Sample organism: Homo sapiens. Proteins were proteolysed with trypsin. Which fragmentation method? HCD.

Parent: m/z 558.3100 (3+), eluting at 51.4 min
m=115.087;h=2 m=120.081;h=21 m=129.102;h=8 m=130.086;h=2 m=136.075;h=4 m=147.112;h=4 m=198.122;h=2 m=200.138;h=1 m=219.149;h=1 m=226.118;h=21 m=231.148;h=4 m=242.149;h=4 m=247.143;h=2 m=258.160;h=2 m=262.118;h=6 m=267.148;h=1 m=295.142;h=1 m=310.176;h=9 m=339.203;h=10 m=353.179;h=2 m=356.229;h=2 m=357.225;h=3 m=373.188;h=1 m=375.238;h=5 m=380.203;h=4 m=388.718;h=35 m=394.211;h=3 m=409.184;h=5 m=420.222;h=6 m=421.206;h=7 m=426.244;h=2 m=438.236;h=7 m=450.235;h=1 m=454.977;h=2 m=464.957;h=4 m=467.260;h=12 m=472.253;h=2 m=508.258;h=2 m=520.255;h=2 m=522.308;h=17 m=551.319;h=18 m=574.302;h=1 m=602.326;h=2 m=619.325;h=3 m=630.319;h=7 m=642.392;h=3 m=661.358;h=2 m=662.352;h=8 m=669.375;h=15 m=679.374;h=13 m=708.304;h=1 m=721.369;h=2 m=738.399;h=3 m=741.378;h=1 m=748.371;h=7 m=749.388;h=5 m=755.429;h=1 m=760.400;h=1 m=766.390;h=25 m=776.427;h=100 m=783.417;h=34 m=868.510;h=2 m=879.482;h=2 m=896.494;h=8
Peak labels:
- 147.112: y1
- 310.176: y2
- 438.236: y3
- 551.319: y4
- 679.374: y5
- 776.427: y6
- 388.718: y6(2+)
- 375.238: b3
- 522.308: b4
- 669.375: b5
- 783.417: b6
- 896.494: b7
- 129.102: y1-18
- 130.086: y1-17
- 420.222: y3-18
- 421.206: y3-17
- 662.352: y5-17
- 380.203: y6-17(2+)
- 258.160: b2-18
- 357.225: b3-18
- 766.390: b6-17
- 879.482: b7-17
- 868.510: a7
- 198.122: int PQ-28
- 219.149: int FV-28
- 226.118: int PQ
- 242.149: int QI
- 247.143: int FV
- 262.118: int FN
- 267.148: int FF-28
- 295.142: int FF
- 339.203: int IPQ
- 394.211: int FVF
- 409.184: int FFN
- 467.260: int PQIQ
- 472.253: int FNIP
- 508.258: int VFFN
- 630.319: int PQIQY
- 120.081: F immonium
- 136.075: Y immonium
Peptide candidates:
1) KFVFFNIPQIQYK at M+1 - probable, 90%
Mods: none | Formula: C84H122N18O18 | Calculated mass: 1670.9184 Da | Bonds covered: 10 of 12 | Species: Homo sapiens | Precursor neutral mass: 1671.908 Da (M+1 peak) | Residues whose order the peaks leave open: K1-V3